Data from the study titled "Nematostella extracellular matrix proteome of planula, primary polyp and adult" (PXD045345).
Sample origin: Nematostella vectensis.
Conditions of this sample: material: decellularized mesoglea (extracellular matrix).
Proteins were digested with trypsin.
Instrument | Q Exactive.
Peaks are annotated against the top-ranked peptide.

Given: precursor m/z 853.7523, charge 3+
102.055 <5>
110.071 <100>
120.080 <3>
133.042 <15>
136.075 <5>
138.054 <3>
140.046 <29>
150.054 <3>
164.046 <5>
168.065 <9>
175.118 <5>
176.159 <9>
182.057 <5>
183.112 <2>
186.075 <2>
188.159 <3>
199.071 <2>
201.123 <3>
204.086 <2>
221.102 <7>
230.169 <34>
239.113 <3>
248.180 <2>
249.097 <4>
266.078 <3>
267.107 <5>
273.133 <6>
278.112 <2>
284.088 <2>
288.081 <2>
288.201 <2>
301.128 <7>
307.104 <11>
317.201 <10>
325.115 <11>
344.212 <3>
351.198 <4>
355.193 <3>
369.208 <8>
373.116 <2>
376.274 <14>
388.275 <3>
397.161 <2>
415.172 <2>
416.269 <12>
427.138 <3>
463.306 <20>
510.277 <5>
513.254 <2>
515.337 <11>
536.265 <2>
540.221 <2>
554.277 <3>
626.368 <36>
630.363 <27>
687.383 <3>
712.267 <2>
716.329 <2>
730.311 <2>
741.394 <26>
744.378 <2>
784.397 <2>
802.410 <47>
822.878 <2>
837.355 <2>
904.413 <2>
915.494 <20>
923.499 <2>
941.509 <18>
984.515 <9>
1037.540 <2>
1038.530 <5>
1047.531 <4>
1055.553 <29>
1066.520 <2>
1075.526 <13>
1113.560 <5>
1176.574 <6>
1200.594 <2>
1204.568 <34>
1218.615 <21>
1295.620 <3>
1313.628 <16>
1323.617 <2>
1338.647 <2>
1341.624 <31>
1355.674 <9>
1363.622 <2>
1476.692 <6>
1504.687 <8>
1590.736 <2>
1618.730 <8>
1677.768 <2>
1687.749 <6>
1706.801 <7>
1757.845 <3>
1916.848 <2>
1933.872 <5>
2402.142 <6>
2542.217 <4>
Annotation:
* 110.07 = imm H
* 802.41 = b6
* 626.37 = y3
* 230.17 = tag ion
* 1204.57 = b9
* 1341.62 = b10
* 1055.55 = y7
* 630.36 = b4
* 741.39 = y4
* 1218.62 = y8
* 915.49 = b7
* 463.31 = y2
* 941.51 = y6
* 1313.63 = a10
* 133.04 = imm C(cam)
* 376.27 = y1
* 1075.53 = b8
* 416.27 = b2
* 515.34 = b3
* 317.20 = b1
* 1355.67 = y9
* 1618.73 = b12
* 1504.69 = b11
* 301.13 = internal HY
* 1687.75 = b13-H2O
* 1476.69 = a11
* 1176.57 = a9
* 273.13 = internal HY-CO
* 267.11 = internal EH
* 1933.87 = b15
* 1038.53 = y7-NH3
* 102.06 = imm E
* 136.08 = imm Y
* 249.10 = internal EH-H2O
* 1047.53 = a8
* 687.38 = b5
* 388.28 = a2
* 239.11 = internal EH-CO
* 427.14 = internal C[+57.0215]EH
* 201.12 = internal SL
* 784.40 = b6-H2O
* 288.08 = internal DGD
* 1916.85 = b15-NH3
* 923.50 = y6-H2O
* 1037.54 = y7-H2O
* 540.22 = internal LC[+57.0215]EH
* 183.11 = internal SL-H2O
* 1338.65 = y9-NH3
* 1590.74 = a12
* 1323.62 = b10-H2O
* 415.17 = internal HYN
* 278.11 = internal YN
* 822.88 = y11(2+)
* 1200.59 = y8-H2O
Sequence: [+229.1629]-SVVDGDLC[+57.0215]EHYNSLDYSK[+229.1629] - confident, 99%
Mods: a TMT 6/10/11-plex tag on the N-terminus, carbamidomethylation on C8 and a TMT 6/10/11-plex tag on K18
Precursor mass error: -0.5 ppm
Matched intensity: 77%
Bond coverage: 16 of 17
Protein match: Splicing factor 3B subunit 3 (NEMVEDRAFT_v1g238290, A7RHF3)
Residues: 1126-1143
Species: Nematostella vectensis
Precursor neutral mass: 2558.235 Da
Order taken from the database: S13-L14